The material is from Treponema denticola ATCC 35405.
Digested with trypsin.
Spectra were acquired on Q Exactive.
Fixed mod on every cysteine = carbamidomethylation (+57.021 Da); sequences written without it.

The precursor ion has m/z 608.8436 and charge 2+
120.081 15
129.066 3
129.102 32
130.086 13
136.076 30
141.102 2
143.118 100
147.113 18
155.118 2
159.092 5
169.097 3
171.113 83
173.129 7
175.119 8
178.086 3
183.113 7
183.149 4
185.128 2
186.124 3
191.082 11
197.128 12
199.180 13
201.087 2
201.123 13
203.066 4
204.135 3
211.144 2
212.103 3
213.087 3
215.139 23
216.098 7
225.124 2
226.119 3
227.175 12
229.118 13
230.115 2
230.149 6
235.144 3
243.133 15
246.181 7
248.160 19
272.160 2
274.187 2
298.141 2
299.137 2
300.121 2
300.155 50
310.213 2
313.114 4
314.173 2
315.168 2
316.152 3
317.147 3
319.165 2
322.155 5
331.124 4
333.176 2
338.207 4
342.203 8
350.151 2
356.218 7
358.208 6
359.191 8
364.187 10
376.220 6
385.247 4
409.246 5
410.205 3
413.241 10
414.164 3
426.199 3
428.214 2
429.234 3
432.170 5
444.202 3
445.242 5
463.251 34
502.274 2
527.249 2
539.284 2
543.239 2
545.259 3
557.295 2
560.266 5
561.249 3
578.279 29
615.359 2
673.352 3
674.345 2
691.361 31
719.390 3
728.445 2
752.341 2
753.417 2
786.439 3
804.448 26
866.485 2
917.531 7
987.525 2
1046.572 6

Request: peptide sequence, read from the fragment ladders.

Neutral mass 1215.673 Da (precursor m/z 608.8436, 2+).

y ions: C-terminus first, starting mass water plus a proton (19.018):
y1 147.113: +128.095 = K
y2 248.160: +101.047 = T
y3 376.220: +128.060 = Q
y4 463.251: +87.031 = S
y5 578.279: +115.028 = D
y6 691.361: +113.082 = L/I
y7 804.448: +113.087 = L/I
y8 917.531: +113.083 = L/I
y9 1046.572: +129.041 = E
Going from the last y ion to the whole peptide (MH+): 170.11 = perhaps A + V, or G + L/I (order unknown)

b series, read from the N-terminus, beginning at a proton (1.007):
b2 171.113: +170.106 = perhaps A + V, or G + L/I (order unknown)
b3 300.155: +129.042 = E
b4 413.241: +113.086 = L/I

What the steps support is [170.106]ELLLDSQTK; they leave the rest open. Mass does not tell L from I, so L stands for either.

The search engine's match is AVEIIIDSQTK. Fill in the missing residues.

170.106: AV, 170.106 by calculation
Total: 1215.671 Da calculated, 1215.673 Da from the precursor.

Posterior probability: 0.99
Explained peaks: y1 147.113 | y2 248.160 | y3 376.220 | y4 463.251 | y5 578.279 | y6 691.361 | y7 804.448 | y8 917.531 | y9 1046.572 | b2 171.113 | b3 300.155 | b4 413.241 | y1-H2O 129.102 | y1-NH3 130.086 | y2-H2O 230.149 | y3-H2O 358.208 | y3-NH3 359.191 | y4-H2O 445.242 | y5-H2O 560.266 | y5-NH3 561.249 | y6-H2O 673.352 | y7-H2O 786.439 | a2 143.118 | a3 272.160 | a4 385.247 | int II-CO 199.180 | int VE-CO 201.123 | int DS 203.066 | int QT-H2O 212.103 | int EI-CO 215.139 | int SQ 216.098 | int EI-H2O 225.124 | int II 227.175 | int VE 229.118 | int QT 230.115 | int EI 243.133 | int IDS-H2O 298.141 | int SQT-H2O 299.137 | int DSQ-H2O 313.114 | int IDS 316.152 | int SQT 317.147 | int DSQ 331.124 | int EII-H2O 338.207 | int VEI 342.203 | int EII 356.218 | int IIDS 429.234 | int DSQT 432.170